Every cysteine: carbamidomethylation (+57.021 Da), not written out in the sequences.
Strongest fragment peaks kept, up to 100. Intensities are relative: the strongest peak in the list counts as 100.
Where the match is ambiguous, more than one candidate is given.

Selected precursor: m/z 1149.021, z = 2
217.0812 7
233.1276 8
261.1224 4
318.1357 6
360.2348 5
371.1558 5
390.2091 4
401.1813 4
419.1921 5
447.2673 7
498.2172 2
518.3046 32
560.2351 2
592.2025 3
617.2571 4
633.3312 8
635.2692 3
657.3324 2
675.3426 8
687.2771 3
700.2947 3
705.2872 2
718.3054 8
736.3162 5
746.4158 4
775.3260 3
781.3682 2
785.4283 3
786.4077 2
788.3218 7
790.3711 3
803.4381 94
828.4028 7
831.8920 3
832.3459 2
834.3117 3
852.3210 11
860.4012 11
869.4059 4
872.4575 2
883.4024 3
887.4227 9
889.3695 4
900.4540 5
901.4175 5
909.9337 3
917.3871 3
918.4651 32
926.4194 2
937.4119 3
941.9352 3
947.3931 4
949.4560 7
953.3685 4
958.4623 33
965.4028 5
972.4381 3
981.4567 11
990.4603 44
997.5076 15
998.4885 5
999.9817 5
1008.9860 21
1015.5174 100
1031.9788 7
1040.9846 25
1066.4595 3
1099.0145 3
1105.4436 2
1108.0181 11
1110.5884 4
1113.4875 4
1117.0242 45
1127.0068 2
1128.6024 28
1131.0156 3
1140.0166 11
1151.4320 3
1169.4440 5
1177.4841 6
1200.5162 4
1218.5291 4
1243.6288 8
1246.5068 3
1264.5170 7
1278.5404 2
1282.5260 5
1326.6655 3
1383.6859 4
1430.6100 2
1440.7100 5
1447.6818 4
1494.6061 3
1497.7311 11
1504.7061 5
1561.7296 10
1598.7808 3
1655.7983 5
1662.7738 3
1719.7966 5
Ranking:
1. TDTPYGTGGGM[Oxidation]DLPN[Deamidated]GLDASGRK	confident, 99%
Monoisotopic mass: 2296.0278 Da; Explained intensity: 81%; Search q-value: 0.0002
Matched peaks:
ion	m/z
y10	1015.5174
y8	803.4381
p-CH4SO^2	1117.0242
y20^2	990.4603
y20-CH4SO^2	958.4623
y9	918.4651
y5	518.3046
y11	1128.6024
y21^2	1040.9846
y21-CH4SO^2	1008.9860
y10-H2O	997.5076
y16-CH4SO	1497.7311
p-H2O^2	1140.0166
y18^2	860.4012
y20-H2O^2	981.4567
y16	1561.7296
y12	1243.6288
y6	633.3312
b7-H2O	718.3054
int. PY-CO	233.1276
y4	447.2673
y18-CH4SO^2	828.4028
b2	217.0812
b13-H2O	1264.5170
y21-H2O^2	1031.9788
b13	1282.5260
int. TPYG	419.1921
y15	1504.7061
b12	1169.4440
y18-CH4SO	1655.7983
b7	736.3162
y10-NH3	998.4885
y9-H2O	900.4540
y3	360.2348
y18	1719.7966
y15-CH4SO	1440.7100
b10-H2O	889.3695
int. PY	261.1224
y7	746.4158
y11-H2O	1110.5884
y14-CH4SO	1383.6859
b6-H2O	617.2571
b13-CH4SO	1218.5291
y14	1447.6818
y17-CH4SO	1598.7808
b8-H2O	775.3260
y13-CH4SO	1326.6655
y17	1662.7738
y19-CH4SO^2	909.9337
b12-H2O	1151.4320
y8-H2O	785.4283
y19^2	941.9352
b15	1494.6061
b6	635.2692
y17^2	831.8920
b12-CH4SO	1105.4436
y16^2	781.3682
b9-H2O	832.3459
y8-NH3	786.4077
b15-CH4SO	1430.6100
int. PN[Deamidated]GLD	498.2172
b5-H2O	560.2351

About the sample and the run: The sample is from Lathyrus oleraceus. Proteins were subjected to digestion with trypsin. Acquisition instrument: Orbitrap Eclipse.